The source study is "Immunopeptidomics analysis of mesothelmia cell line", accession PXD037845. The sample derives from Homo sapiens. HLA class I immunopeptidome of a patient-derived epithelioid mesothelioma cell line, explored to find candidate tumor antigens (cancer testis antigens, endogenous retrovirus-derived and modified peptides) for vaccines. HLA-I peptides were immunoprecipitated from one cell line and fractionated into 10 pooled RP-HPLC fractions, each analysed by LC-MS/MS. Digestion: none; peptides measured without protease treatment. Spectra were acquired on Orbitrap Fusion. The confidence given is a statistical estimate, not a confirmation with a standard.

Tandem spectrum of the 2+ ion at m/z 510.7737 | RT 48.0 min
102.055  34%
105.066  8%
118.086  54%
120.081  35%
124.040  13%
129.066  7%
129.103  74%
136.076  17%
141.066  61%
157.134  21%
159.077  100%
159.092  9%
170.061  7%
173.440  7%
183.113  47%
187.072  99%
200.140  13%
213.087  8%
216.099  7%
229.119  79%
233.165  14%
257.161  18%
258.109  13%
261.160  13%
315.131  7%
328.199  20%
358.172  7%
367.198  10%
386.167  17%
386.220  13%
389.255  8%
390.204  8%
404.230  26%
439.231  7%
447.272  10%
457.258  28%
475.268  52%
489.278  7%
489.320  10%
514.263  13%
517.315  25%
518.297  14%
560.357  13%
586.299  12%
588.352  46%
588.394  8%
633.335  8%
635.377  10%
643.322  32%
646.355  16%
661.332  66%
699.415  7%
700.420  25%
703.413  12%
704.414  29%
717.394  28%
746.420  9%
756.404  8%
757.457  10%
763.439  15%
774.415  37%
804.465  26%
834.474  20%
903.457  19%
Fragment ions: 159.077 -> a2; 187.072 -> b2; 229.119 -> y2-18; 661.332 -> b7; 118.086 -> y1; 774.415 -> b8; 120.081 -> F immonium; 102.055 -> E immonium; 643.322 -> b7-18; 404.230 -> int GAKF; 834.474 -> y8; 328.199 -> int AGAK; 903.457 -> b9; 257.161 -> int GAK; 386.167 -> b5; 763.439 -> y7; 233.165 -> int FI-28; 518.297 -> int KFIE; 200.140 -> int AK; 258.109 -> b3; 514.263 -> b6; 261.160 -> int FI; 635.377 -> y5; 746.420 -> a8; 756.404 -> b8-18; 390.204 -> int FIE; 633.335 -> a7; 389.255 -> int KFI; 358.172 -> a5; 315.131 -> b4; 129.066 -> int AG
Candidates:
  GEAGAKFIEV, 99%
Modified residues: none; Molecular formula: C46H73N11O15; Matched intensity: 55%; Backbone bonds with an ion: 8 of 9; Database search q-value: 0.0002; Protein's organism: Homo sapiens